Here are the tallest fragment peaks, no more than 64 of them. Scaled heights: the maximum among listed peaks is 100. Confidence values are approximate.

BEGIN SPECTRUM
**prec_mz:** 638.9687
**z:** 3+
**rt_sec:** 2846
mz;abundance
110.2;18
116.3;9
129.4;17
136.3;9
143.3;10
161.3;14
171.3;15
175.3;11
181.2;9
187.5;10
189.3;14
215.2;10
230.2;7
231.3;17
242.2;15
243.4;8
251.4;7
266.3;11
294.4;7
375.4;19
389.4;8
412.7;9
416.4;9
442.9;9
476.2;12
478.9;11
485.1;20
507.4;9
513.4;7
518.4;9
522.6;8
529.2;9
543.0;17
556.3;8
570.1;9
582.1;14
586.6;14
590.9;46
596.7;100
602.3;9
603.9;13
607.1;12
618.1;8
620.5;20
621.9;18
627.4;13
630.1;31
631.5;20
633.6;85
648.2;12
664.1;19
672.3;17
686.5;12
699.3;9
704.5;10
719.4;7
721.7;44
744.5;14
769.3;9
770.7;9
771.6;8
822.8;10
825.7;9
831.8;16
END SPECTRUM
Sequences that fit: {"STADVDSGASMAGYADLKR": 0.99}
Modifications: none; Theoretical neutral mass: 1913.8789 Da; Mass error: +2.8 ppm; Backbone bonds with an ion: 6 of 18; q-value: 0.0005; Source protein: Coiled-coil domain-containing protein 126 (Ccdc126, Q8BIS8); Residues: 66-84; Protein's organism: Mus musculus; Observed mass: 1913.884 Da; Stretches of unproven order: S1-V5, G8-A9, S10-Y14, A15-D16, L17-R19
Peaks accounted for:
242.2,b3-H2O
416.4,y3
556.3,y10++
602.3,y5
620.5,y12++
664.1,y13++
721.7,y14++

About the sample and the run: Source organism: Mus musculus. Protease for the digest: trypsin. Which instrument and fragmentation? Orbitrap Fusion Lumos and HCD. Expect fragment mass errors of up to 0.5 m/z.